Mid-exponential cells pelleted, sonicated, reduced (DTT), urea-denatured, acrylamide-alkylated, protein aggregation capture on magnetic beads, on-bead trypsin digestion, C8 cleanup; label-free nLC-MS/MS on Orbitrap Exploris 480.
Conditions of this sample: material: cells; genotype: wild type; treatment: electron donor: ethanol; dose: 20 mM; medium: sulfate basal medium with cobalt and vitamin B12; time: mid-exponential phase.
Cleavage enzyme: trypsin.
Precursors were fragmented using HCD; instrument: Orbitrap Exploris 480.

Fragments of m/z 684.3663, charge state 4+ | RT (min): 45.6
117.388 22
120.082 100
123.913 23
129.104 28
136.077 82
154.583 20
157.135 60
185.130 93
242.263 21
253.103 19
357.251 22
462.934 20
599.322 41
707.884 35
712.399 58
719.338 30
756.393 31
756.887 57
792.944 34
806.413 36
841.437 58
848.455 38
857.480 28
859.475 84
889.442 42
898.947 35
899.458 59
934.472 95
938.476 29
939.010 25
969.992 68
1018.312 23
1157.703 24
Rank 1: KGVAENLFYQAVEVLAEKSGEDPLK
P(correct): 0.60
Close rivals: none of these [0.40]
Neutral mass: 2733.436 Da
Fragment ions: 120.082 [immonium F]; 129.104 [y1-H2O]; 136.077 [immonium Y]; 357.251 [y3]; 599.322 [b6]; 707.884 [y13(2+)]; 712.399 [b7]; 792.944 [y15(2+)]; 848.455 [y16-NH3(2+)]; 859.475 [b8]; 938.476 [y17(2+)]